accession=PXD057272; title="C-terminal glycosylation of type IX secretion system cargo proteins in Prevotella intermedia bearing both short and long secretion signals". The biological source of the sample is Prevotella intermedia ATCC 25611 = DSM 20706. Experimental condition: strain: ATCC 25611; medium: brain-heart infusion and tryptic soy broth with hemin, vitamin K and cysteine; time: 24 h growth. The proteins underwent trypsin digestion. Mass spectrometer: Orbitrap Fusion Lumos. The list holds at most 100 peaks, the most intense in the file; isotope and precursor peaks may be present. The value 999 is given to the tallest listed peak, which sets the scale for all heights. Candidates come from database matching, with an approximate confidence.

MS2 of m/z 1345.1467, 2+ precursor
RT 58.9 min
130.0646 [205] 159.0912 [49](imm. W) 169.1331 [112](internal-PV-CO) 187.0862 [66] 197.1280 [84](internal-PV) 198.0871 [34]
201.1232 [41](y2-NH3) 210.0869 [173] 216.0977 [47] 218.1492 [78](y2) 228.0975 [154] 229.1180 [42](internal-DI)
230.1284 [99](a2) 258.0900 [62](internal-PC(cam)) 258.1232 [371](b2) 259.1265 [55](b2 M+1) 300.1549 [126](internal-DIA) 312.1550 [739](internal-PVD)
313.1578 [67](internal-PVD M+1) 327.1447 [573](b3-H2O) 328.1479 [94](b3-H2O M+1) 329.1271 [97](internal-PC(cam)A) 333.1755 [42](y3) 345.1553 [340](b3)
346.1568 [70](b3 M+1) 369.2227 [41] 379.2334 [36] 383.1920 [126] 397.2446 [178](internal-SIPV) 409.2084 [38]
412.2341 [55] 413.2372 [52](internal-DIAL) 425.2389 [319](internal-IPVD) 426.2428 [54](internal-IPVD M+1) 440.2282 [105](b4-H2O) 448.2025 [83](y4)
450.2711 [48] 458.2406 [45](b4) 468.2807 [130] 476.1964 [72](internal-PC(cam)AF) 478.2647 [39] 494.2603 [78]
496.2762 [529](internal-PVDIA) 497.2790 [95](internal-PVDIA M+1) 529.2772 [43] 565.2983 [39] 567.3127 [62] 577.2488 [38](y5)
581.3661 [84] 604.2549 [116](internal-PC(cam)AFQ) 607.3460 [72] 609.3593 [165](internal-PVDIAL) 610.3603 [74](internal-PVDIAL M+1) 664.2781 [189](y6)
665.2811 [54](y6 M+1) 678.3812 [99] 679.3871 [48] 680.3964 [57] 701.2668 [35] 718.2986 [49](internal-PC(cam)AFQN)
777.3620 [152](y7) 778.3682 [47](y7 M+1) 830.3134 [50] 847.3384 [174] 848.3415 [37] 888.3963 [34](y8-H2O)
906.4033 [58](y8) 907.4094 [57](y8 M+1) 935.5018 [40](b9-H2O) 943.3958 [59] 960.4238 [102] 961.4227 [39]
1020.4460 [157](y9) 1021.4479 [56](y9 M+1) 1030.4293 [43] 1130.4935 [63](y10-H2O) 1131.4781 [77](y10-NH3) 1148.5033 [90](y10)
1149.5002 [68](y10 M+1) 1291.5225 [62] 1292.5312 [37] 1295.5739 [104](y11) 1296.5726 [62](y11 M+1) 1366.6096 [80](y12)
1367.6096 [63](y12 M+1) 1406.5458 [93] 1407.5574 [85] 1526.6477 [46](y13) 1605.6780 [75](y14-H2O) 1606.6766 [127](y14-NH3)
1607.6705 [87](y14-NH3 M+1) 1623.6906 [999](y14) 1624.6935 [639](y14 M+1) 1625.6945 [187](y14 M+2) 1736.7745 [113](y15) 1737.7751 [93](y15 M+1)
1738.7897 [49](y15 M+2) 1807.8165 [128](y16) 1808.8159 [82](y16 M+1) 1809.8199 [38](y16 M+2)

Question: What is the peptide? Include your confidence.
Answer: AWSIPVDIALPC(cam)AFQNELSEDDAK, very high

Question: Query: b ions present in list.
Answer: b2, b3 and b4.

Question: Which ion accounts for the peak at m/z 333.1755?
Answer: The identity of the m/z 333.1755 peak is y3: the last 3 residues (DAK), charge 1+.